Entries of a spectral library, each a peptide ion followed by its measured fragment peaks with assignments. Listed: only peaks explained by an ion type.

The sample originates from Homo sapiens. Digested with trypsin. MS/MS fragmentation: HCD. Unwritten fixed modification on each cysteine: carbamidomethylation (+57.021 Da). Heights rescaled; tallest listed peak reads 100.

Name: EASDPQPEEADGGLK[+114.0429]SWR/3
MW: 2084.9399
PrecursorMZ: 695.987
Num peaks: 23
173.0917 33 a2
175.1191 8 y1
183.0769 23 b2-H2O
201.0855 18 b2
270.1075 8 b3-H2O
341.1462 8 int DPQ
356.1460 14 int PEE
385.1356 11 b4-H2O
448.2328 14 y3
500.2874 11 int GLK[+114.0429]S
542.2151 8 int PEEAD
628.2617 11 b6
690.3781 16 y4
720.8572 13 y12-H2O++
729.8513 100 y12++
784.8951 9 y13-H2O++
785.3926 11 y13-NH3++
842.4054 24 y14++
860.4906 9 y6
917.5002 18 y7
1032.5579 14 y8
1085.5272 11 y9-H2O
1103.5973 20 y9
How sure: very high